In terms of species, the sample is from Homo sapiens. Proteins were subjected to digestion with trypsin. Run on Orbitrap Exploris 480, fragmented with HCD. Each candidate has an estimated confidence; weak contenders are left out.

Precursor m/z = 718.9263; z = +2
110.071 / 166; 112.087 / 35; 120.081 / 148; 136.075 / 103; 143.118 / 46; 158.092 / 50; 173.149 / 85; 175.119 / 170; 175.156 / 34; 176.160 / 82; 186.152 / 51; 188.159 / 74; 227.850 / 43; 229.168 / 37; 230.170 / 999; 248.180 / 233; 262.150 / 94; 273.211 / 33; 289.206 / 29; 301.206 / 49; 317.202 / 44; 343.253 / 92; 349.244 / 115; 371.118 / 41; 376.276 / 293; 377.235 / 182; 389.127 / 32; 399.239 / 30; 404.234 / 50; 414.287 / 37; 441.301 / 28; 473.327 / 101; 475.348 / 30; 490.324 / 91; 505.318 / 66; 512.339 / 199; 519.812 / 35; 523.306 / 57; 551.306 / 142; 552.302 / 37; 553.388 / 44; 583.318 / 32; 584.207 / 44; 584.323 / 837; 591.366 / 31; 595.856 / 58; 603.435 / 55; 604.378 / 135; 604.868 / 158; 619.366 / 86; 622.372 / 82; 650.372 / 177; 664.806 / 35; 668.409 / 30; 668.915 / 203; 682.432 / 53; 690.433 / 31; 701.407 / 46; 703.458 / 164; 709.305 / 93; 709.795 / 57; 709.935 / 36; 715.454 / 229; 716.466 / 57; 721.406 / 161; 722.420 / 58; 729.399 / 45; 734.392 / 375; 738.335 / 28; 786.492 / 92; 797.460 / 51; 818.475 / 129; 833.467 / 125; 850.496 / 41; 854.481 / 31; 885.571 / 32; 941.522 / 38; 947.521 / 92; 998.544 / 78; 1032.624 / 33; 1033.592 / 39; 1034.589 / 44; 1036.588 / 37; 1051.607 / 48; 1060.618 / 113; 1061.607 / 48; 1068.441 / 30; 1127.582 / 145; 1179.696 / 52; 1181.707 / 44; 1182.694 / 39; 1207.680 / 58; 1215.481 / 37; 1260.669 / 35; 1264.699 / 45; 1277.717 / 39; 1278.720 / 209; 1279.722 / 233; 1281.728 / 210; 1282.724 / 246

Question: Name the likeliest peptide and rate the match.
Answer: [+229.1629]-FLEDVK[+100.0160]K[+229.1629] - 90%

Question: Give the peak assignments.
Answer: cleaved tag = 230.170 | b4 = 734.392 | y1 = 376.276 | b1 = 377.235 | y3 = 703.458 | imm(F) = 120.081 | y2 = 604.378 | y4 = 818.475 | b5 = 833.467 | a1 = 349.244 | y6 = 1060.618 | y5 = 947.521 | b2 = 490.324 | b3 = 619.366 | a3 = 591.366

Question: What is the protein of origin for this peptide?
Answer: Alpha-1-antitrypsin (SERPINA1, P01009), residues 154 to 160.